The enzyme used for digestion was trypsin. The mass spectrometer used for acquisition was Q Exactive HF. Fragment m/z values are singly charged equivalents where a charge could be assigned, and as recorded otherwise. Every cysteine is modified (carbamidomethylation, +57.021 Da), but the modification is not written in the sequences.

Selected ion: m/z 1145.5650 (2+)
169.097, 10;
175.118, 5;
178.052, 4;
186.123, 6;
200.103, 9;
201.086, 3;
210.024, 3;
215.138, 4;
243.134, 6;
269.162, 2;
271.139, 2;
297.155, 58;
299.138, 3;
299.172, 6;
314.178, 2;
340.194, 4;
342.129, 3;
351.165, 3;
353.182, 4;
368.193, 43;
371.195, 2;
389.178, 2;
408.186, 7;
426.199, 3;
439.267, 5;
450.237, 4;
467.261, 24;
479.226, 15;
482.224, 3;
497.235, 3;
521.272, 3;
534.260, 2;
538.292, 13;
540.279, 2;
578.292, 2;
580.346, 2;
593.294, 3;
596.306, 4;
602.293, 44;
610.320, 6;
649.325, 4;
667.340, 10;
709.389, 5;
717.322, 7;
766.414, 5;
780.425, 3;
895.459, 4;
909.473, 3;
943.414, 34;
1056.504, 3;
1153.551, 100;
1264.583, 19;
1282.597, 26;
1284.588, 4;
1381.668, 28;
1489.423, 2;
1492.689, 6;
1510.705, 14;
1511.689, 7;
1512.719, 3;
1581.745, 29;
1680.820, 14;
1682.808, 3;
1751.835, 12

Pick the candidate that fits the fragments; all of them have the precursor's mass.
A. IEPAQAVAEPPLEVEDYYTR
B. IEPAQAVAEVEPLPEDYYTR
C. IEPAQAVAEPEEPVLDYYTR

(B)

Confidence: 99%
Peak annotations: 1153.551 y9; 297.155 internal PAQ; 602.293 y4; 368.193 internal PAQA; 943.414 y7; 1581.745 y13; 1381.668 y11; 1282.597 y10; 467.261 internal PAQAV; 1264.583 y10-H2O; 1680.820 y14; 1510.705 y12; 1751.835 y15; 169.097 internal PA; 200.103 internal AQ; 717.322 y5; 610.320 b6; 299.172 internal QAV; 243.134 b2; 1492.689 y12-H2O; 709.389 b7; 175.118 y1; 215.138 a2; 342.129 internal PED; 909.473 b9; 593.294 b6-NH3; 201.086 internal AE; 780.425 b8; 1056.504 y8; 521.272 b5-H2O; 426.199 internal EPAQ; 271.139 internal AQA; 371.195 internal AVAE